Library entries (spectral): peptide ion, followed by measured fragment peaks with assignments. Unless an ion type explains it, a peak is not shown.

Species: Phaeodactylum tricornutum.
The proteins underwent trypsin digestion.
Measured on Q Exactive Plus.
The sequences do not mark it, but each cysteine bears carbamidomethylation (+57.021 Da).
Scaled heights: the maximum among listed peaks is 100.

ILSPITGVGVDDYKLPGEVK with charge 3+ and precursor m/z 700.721
	147.112: 27% y1+
	199.180: 100% a2+
	227.174: 52% b2+
	246.181: 23% y2+
	268.164: 18% int. LPG
	280.163: 20% int. LSP-H2O
	298.174: 17% int. LSP
	525.301: 13% int. PITGVG
	529.297: 80% y5+
	642.383: 22% y6+
	660.343: 16% y12++
	738.386: 19% y14++
	788.913: 38% y15++
	933.531: 16% y8+
	1163.599: 18% y10+
	1319.676: 28% y12+
Chance of being right: 90%
Could also be: VVSPLGVAIDGKGEIVTSDSR picked at isotope +1 [5%]

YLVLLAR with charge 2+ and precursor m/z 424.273
	72.081: 46% imm(V)
	86.097: 96% imm(L/I)
	112.087: 3% imm(R-NH3)
	136.075: 100% imm(Y)
	157.133: 4% int. LA-CO
	158.092: 5% y1-NH3+
	175.118: 25% y1+
	185.128: 2% int. LA
	185.164: 9% int. LV-CO
	199.180: 2% int. LL-CO
	213.159: 11% int. LV
	227.175: 3% int. LL
	229.130: 5% y2-NH3+
	246.155: 3% y2+
	249.159: 55% a2+
	277.154: 21% b2+
	326.242: 4% int. LVL
	342.211: 4% y3-NH3+
	359.238: 10% y3+
	376.222: 1% b3+
	472.322: 27% y4+
	571.390: 50% y5+
	684.477: 9% y6+
Chance of being right: 99%

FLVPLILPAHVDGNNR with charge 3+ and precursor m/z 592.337
	158.091: 8% y1-NH3+
	175.118: 28% y1+
	233.164: 97% a2+
	261.159: 87% b2+
	324.227: 52% int. PLI
	406.192: 24% y7++
	437.310: 10% int. PLIL
	460.225: 39% y4+
	490.237: 55% y9++
	546.779: 29% y10++
	575.254: 13% y5+
	674.319: 19% y6+
	708.382: 13% y13++
	811.380: 11% y7+
	882.415: 10% y8+
	979.468: 100% y9+
	1092.552: 18% y10+
Chance of being right: 99%

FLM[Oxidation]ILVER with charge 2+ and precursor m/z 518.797
	72.081: 3% imm(V)
	84.045: 2% imm(E-H2O)
	86.097: 51% imm(L/I)
	112.087: 1% imm(R-NH3)
	120.080: 100% imm(F)
	158.092: 3% y1-NH3+
	175.118: 26% y1+
	199.179: 1% int. IL-CO
	201.123: 1% int. VE-CO
	213.159: 1% int. LV
	227.174: 3% int. IL
	229.117: 2% int. VE
	233.131: 10% int. LM[Oxidation]-CO
	233.164: 61% a2+
	261.126: 10% int. LM[Oxidation]
	261.159: 16% b2+
	287.134: 5% y2-NH3+
	304.160: 7% y2+
	344.195: 4% b3-CH4SO+
	356.720: 8% y6-CH4SO++
	374.208: 4% int. LM[Oxidation]I
	386.200: 3% y3-NH3+
	388.719: 2% y6++
	403.228: 16% y3+
	408.193: 11% b3+
	413.261: 4% y7-CH4SO++
	445.261: 1% y7++
	486.795: 5% parent-CH4SO++
	499.285: 2% y4-NH3+
	516.312: 35% y4+
	521.277: 1% b4+
	629.394: 45% y5+
	712.431: 54% y6-CH4SO+
	776.428: 21% y6+
	825.514: 6% y7-CH4SO+
	889.510: 2% y7+
Chance of being right: 99%

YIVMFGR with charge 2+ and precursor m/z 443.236
	72.081: 16% imm(V)
	86.097: 58% imm(L/I)
	104.053: 1% imm(M)
	112.087: 3% imm(R-NH3)
	120.081: 12% imm(F)
	136.076: 100% imm(Y)
	157.109: 1% y1-H2O+
	158.092: 6% y1-NH3+
	175.119: 13% y1+
	185.165: 3% int. IV-CO
	203.121: 7% int. VM-CO
	205.097: 2% int. FG
	213.159: 3% int. IV
	215.114: 6% y2-NH3+
	231.116: 7% int. VM
	232.140: 4% y2+
	249.159: 70% a2+
	251.121: 4% int. MF-CO
	277.154: 15% b2+
	279.116: 2% int. MF
	362.182: 12% y3-NH3+
	378.184: 1% int. VMF
	379.208: 11% y3+
	493.221: 2% y4-NH3+
	510.249: 24% y4+
	592.291: 2% y5-NH3+
	609.316: 62% y5+
	722.400: 5% y6+
Chance of being right: 99%